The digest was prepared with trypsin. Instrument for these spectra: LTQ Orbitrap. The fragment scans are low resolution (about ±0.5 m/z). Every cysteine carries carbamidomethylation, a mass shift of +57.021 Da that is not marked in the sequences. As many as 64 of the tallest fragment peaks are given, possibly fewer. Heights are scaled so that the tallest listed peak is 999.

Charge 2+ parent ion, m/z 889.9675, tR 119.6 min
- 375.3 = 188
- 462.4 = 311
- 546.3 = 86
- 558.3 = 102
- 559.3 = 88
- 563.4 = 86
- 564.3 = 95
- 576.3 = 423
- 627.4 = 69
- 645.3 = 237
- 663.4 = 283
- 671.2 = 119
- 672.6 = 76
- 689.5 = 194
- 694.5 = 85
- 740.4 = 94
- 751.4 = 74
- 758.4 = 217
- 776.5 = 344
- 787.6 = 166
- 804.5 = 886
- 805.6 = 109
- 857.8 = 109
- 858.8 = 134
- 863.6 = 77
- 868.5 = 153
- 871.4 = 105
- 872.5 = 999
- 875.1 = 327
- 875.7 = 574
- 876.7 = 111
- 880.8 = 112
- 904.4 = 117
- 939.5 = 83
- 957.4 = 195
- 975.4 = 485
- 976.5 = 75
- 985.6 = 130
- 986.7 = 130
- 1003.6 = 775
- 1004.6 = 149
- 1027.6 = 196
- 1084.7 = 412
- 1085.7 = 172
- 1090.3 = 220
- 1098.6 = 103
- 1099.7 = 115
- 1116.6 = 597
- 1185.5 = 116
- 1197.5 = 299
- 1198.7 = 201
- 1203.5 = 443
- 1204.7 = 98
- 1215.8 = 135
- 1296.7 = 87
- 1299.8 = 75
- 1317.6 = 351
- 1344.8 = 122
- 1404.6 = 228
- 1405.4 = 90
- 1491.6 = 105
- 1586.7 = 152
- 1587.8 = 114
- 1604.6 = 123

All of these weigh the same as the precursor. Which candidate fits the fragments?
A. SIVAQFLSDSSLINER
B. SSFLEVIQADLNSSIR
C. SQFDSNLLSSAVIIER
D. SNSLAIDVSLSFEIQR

(B)

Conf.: 99%
Annotation: 375.3 = y3 | 462.4 = y4 | 546.3 = b5-18 | 558.3 = y5-18 | 564.3 = b5 | 576.3 = y5 | 645.3 = b6-18 | 663.4 = b6 | 689.5 = y6 | 758.4 = b7-18 | 776.5 = b7 | 804.5 = y7 | 805.6 = y7 isotope | 875.7 = y8 | 876.7 = y8 isotope | 880.8 = precursor-18^2+ | 904.4 = b8 | 957.4 = b9-18 | 975.4 = b9 | 976.5 = b9 isotope | 1003.6 = y9 | 1004.6 = y9 isotope | 1098.6 = y10-18 | 1116.6 = y10 | 1203.5 = b11 | 1204.7 = b11 isotope | 1215.8 = y11 | 1299.8 = b12-18 | 1317.6 = b12 | 1344.8 = y12 | 1404.6 = b13 | 1405.4 = b13 isotope | 1491.6 = b14 | 1586.7 = b15-18 or y14-18 | 1604.6 = b15 or y14